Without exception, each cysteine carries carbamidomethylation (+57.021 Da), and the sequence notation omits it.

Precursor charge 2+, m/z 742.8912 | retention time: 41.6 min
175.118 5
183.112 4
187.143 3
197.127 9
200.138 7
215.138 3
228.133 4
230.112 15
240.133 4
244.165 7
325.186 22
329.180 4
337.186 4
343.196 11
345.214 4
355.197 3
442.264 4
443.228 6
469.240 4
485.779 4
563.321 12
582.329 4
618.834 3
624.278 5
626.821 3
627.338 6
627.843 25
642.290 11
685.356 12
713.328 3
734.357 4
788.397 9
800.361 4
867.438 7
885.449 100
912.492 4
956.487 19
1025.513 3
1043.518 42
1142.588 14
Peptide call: ITQVSAPPAGSMTPK
Estimated confidence: 0.99
Theoretical neutral mass: 1483.7705 Da
Precursor mass error: -1.8 ppm
Protein match: PTB domain-containing engulfment adapter protein 1 (GULP1, Q9UBP9)
Organism: Homo sapiens
Measured neutral mass: 1483.768 Da
Residues whose order the peaks leave open: I1-T2, P8-M12, P14-K15
Annotated peaks: a2 at 187.143; b2-H2O at 197.127; int QV-CO at 200.138; b2 at 215.138; int QV at 228.133; int TQ at 230.112; y2 at 244.165; b3-H2O at 325.186; int TQV at 329.180; int APPA at 337.186; b3 at 343.196; y3 at 345.214; int VSAP at 355.197; b4 at 442.264; y9++ at 443.228; b6-H2O at 582.329; y13-H2O++ at 626.821; y8 at 788.397; y9-H2O at 867.438; y9 at 885.449; y10 at 956.487; y11-H2O at 1025.513; y11 at 1043.518; y12 at 1142.588

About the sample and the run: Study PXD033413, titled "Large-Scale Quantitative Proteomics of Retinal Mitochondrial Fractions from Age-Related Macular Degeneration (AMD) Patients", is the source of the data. This one is from Homo sapiens. Enzyme used for proteolysis: trypsin. Instrument: Orbitrap Fusion Lumos.